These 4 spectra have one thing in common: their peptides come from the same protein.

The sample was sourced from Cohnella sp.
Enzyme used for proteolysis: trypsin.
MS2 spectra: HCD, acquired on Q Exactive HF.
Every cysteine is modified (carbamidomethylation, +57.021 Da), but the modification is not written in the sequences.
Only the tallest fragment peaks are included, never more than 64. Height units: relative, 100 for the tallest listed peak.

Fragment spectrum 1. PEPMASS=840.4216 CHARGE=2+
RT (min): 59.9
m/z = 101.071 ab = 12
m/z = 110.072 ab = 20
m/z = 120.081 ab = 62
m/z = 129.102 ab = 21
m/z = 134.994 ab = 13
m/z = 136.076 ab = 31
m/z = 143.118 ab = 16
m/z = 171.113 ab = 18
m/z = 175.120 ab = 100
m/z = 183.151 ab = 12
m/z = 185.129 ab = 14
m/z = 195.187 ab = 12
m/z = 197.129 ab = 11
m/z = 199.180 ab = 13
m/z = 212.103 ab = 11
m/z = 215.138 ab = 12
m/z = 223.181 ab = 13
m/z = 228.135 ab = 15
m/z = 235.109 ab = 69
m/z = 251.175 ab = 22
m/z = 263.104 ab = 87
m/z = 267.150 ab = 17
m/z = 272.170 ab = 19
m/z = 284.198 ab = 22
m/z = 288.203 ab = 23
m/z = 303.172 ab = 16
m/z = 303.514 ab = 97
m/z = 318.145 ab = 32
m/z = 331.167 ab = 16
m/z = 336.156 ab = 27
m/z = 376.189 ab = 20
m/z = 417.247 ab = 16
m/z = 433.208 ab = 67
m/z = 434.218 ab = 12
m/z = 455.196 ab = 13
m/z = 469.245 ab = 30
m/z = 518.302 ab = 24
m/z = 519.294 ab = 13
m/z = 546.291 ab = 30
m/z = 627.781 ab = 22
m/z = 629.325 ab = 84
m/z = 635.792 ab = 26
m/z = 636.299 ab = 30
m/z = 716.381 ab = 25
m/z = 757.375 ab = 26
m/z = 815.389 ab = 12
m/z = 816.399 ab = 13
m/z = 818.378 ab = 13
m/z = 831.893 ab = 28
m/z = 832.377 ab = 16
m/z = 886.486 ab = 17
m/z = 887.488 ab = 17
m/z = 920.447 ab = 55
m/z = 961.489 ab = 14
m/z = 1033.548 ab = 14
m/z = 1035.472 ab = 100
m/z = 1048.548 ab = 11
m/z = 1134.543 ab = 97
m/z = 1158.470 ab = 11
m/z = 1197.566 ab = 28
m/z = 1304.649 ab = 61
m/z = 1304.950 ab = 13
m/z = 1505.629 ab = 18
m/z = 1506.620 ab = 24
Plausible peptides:
  DFLGLVDYQPDEIR 0.99
Ions assigned: imm. Q = 101.071 | imm. F = 120.081 | imm. Y = 136.076 | internal LG-CO = 143.118 | internal LG = 171.113 | y1 = 175.120 | a2 = 235.109 | b2 = 263.104 | internal LGL = 284.198 | y2 = 288.203 | b3 = 376.189 | y3 = 417.247 | b4 = 433.208 | b5 = 546.291 | y5 = 629.325 | y6 = 757.375 | p-NH3 2+ = 831.893 | y7 = 920.447 | y8 = 1035.472 | y9 = 1134.543 | y11 = 1304.649

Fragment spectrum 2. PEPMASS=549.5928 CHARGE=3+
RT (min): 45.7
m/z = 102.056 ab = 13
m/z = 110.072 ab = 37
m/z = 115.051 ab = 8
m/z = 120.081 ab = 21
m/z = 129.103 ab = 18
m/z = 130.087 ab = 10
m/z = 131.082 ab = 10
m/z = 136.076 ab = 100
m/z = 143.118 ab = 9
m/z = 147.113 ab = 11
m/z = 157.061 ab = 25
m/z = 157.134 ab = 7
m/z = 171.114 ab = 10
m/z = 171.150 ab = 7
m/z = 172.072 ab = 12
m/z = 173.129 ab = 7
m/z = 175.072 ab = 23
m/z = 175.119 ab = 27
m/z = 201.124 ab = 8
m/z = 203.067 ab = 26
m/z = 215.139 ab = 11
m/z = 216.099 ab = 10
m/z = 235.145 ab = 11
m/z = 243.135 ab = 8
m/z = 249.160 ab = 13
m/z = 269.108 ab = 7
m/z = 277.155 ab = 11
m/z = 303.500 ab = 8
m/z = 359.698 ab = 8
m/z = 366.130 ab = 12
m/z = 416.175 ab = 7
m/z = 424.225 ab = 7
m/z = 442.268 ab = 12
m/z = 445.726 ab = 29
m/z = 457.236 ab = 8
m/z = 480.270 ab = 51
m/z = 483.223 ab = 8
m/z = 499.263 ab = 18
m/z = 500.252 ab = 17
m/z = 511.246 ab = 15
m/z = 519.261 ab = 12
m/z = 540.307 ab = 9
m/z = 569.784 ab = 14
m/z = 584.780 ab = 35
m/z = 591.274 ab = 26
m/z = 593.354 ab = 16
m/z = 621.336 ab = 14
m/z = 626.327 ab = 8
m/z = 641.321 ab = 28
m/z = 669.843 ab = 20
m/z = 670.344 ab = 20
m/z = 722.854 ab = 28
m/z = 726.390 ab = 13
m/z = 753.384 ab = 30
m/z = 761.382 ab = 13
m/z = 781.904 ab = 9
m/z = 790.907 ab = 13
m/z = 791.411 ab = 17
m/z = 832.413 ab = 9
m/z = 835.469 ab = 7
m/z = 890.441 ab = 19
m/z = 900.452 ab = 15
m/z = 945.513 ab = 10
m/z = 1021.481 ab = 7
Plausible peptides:
  SDYLFMHCLPAHR 0.99
Ions assigned: imm. H = 110.072 | imm. F = 120.081 | imm. Y = 136.076 | a2 = 175.072 | y1 = 175.119 | b2 = 203.067 | internal YL-CO = 249.160 | internal MH = 269.108 | internal YL = 277.155 | b3 = 366.130 | internal FMH = 416.175 | internal YLF = 424.225 | y7 2+ = 445.726 | y4 = 480.270 | y8 2+ = 511.246 | y9 2+ = 584.780 | y5 = 593.354 | y10 2+ = 641.321 | y11 2+ = 722.854 | y6 = 753.384 | y7 = 890.441 | y8 = 1021.481

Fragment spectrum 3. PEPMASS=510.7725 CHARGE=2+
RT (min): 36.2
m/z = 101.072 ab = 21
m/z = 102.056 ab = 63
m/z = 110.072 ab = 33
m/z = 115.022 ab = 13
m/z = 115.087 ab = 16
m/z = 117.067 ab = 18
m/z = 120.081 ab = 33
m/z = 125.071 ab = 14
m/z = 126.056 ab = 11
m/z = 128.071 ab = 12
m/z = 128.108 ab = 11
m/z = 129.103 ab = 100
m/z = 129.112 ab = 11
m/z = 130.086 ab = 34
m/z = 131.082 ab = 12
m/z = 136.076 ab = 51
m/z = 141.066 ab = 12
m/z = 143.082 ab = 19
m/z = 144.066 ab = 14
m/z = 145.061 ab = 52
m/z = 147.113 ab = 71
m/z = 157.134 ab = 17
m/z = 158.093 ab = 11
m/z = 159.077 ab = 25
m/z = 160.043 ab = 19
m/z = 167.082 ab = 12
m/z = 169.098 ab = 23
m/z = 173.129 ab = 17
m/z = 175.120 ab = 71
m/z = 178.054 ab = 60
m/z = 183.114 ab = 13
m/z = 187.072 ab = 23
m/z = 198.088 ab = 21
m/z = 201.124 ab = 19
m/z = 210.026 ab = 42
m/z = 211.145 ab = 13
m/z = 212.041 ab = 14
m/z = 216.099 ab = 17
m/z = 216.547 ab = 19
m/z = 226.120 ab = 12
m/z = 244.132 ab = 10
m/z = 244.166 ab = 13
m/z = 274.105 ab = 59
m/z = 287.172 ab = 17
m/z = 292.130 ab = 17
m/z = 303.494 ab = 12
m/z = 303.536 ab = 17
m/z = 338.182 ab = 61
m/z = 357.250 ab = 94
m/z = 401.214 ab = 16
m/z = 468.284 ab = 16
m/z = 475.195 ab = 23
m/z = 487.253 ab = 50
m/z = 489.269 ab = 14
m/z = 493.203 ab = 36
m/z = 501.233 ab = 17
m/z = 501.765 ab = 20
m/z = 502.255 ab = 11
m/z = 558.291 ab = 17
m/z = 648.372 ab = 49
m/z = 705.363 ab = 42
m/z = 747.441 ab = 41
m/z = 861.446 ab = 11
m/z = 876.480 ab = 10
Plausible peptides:
  SGEVYQPLK 0.99
Ions assigned: imm. Q = 101.072 | imm. E = 102.056 | a2 = 117.067 | y1-H2O = 129.103 | y1-NH3 = 130.086 | imm. Y = 136.076 | b2 = 145.061 | y1 = 147.113 | b3 = 274.105 | y3 = 357.250 | y4-NH3 = 468.284 | p-H2O 2+ = 501.765 | p-NH3 2+ = 502.255 | y5 = 648.372 | y6 = 747.441 | y7 = 876.480

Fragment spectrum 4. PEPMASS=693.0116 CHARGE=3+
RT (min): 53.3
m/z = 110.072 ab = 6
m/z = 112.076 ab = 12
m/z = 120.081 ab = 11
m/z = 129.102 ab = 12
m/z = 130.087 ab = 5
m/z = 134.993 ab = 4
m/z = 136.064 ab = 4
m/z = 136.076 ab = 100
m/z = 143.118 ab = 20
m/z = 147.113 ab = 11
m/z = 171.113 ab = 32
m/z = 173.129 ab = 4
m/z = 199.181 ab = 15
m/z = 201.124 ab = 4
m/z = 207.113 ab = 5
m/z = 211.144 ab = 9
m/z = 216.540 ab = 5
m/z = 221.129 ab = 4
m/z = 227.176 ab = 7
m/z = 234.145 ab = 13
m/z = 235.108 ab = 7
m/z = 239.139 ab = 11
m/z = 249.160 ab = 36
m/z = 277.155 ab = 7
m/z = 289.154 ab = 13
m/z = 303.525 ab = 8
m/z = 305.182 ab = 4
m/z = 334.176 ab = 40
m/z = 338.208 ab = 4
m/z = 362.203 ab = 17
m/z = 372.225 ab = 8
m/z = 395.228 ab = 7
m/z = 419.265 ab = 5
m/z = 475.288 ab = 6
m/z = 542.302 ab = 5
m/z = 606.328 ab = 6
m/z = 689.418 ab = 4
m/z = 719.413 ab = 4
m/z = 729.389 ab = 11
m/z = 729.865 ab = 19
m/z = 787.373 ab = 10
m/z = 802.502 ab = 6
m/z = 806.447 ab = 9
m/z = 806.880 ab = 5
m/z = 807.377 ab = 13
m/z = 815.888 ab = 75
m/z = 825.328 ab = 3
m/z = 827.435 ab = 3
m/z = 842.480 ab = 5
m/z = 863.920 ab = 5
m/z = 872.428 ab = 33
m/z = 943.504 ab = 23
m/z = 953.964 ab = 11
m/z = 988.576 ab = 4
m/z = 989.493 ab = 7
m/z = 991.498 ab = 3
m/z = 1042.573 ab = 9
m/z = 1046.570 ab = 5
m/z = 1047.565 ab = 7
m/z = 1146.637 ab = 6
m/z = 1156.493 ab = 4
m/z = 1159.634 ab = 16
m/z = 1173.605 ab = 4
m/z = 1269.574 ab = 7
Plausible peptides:
  VAYIGDGNNMVHSLMIGASK 0.99
Ions assigned: imm. H = 110.072 | y1-H2O = 129.102 | y1-NH3 = 130.087 | imm. Y = 136.076 | a2 = 143.118 | y1 = 147.113 | b2 = 171.113 | internal SL-CO = 173.129 | internal SL = 201.124 | internal AY-CO = 207.113 | y2 = 234.145 | internal AY = 235.108 | internal YI-CO = 249.160 | internal YI = 277.155 | y3 = 305.182 | b3 = 334.176 | y4 = 362.203 | y5 = 475.288 | y6 = 606.328 | y7 = 719.413 | y14 2+ = 729.865 | y15 2+ = 787.373 | y8 = 806.447 | y16-H2O 2+ = 806.880 | y16-NH3 2+ = 807.377 | y16 2+ = 815.888 | y17-NH3 2+ = 863.920 | y17 2+ = 872.428 | y9 = 943.504 | y18 2+ = 953.964 | y10 = 1042.573 | y11 = 1173.605
Likely co-fragmented peptide: ILGNGELTAAISVK [z=2] - b2 = 227.176 | y7 = 689.418 | y8 = 802.502 | y10 = 988.576 | y12 = 1159.634

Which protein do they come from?
Ornithine carbamoyltransferase (argF, A0ABT6TU46, Cohnella hashimotonis).

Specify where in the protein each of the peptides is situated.
DFLGLVDYQPDEIR (19-32), SGEVYQPLK (47-55), VAYIGDGNNMVHSLMIGASK (168-187), SDYLFMHCLPAHR (273-285).

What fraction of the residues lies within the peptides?
Of the 320 residues in the protein, the peptides cover 56, or 18%.